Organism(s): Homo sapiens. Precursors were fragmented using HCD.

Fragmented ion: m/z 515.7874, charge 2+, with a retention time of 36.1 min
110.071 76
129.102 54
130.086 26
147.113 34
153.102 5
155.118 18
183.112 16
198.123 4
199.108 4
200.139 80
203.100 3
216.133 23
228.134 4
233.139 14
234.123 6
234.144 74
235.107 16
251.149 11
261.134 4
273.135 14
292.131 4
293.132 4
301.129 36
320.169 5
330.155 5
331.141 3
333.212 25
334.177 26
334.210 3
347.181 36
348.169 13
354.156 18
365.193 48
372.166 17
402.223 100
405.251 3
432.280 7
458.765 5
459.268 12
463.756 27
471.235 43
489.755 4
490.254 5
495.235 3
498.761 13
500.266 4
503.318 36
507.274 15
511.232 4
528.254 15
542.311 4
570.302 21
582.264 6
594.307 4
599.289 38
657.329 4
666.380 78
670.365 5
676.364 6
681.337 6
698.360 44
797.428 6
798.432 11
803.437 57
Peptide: NLHYAVVSK
Certainty: confident
Lower-ranked matches: none found
PTMs: none | Elemental formula: C47H75N13O13 | Calculated monoisotopic mass: 1029.5607 Da | Mass error: -0.5 ppm | Share of listed intensity explained: 82% | Protein: Glutamine--tRNA ligase (QARS1, P47897) | Taxon: Homo sapiens | Neutral mass: 1029.560 Da
Peak annotations: imm. H at 110.071; y1-18 at 129.102; y1-17 at 130.086; y1 at 147.113; a2 at 200.139; y2-18 at 216.133; b2 at 228.134; y2 at 234.144; internal YA at 235.107; internal LH at 251.149; internal HY-28 at 273.135; internal HY at 301.129; y3 at 333.212; internal YAV at 334.177; b3-18 at 347.181; b3-17 at 348.169; b3 at 365.193; internal HYA at 372.166; y7^2+ at 402.223; y4 at 432.280; y8^2+ at 458.765; internal HYAV at 471.235; y5 at 503.318; parent-17^2+ at 507.274; b4-17 at 511.232; b4 at 528.254; b5-17 at 582.264; b5 at 599.289; y6 at 666.380; a6 at 670.365; b6-17 at 681.337; b6 at 698.360; b7 at 797.428; y7 at 803.437